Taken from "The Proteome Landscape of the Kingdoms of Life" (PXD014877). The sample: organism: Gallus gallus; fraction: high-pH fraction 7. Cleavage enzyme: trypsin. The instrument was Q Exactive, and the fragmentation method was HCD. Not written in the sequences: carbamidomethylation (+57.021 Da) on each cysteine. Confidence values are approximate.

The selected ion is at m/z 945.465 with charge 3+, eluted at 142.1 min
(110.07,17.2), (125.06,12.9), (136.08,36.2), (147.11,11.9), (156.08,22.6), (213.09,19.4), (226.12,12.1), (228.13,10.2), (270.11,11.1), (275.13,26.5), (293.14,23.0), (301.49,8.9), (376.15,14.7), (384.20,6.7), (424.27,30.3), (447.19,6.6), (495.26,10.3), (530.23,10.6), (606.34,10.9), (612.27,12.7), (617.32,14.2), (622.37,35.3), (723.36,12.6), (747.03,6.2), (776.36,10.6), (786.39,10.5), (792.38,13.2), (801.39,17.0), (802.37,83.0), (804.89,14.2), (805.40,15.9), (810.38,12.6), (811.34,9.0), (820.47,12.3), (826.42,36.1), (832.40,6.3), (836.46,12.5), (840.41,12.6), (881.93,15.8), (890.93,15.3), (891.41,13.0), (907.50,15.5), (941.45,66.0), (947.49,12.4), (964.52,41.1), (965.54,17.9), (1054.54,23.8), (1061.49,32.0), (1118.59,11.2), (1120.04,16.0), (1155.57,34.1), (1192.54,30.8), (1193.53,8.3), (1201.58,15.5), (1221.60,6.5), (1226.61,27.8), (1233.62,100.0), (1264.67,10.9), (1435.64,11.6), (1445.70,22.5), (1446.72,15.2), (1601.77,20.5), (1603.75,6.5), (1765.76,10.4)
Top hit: RGPLPTPTSGPGDPDYATIDGYSLIHH
How sure: 0.99
Intensity explained: 64%; Cleavages seen: 16 of 26; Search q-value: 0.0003; From protein: Proline-serine-threonine phosphatase-interacting protein 2 (PSTPIP2, A0A8V0YL39); Taxon: Gallus gallus; Residues whose order the peaks leave open: R1-L4, P5-T6, P7-T8, P11-G12, P14-D15, G21-Y22, S23-I25
Assignments:
| m/z | ion |
|---|---|
| 1233.62 | b13 |
| 941.45 | y8 |
| 964.52 | b10 |
| 136.08 | immonium Y |
| 826.42 | y7 |
| 622.37 | b6 |
| 1155.57 | y10 |
| 424.27 | b4 |
| 1226.61 | y11 |
| 275.13 | y2-H2O |
| 1054.54 | y9 |
| 293.14 | y2 |
| 156.08 | y1 |
| 1445.70 | b15 |
| 1601.77 | y14 |
| 213.09 | int DP |
| 110.07 | immonium H |
| 801.39 | y14^2+ |
| 805.40 | b16^2+ 13C |
| 881.93 | b18-H2O^2+ |
| 907.50 | b9 |
| 890.93 | b18^2+ |
| 376.15 | int PDY |
| 804.89 | b16^2+ |
| 617.32 | b13^2+ |
| 792.38 | y14-H2O^2+ |
| 723.36 | b15^2+ |
| 840.41 | b17^2+ |
| 947.49 | b10-NH3 |
| 820.47 | b8 |
| 1118.59 | b12 |
| 270.11 | int PGD |
| 606.34 | y5 |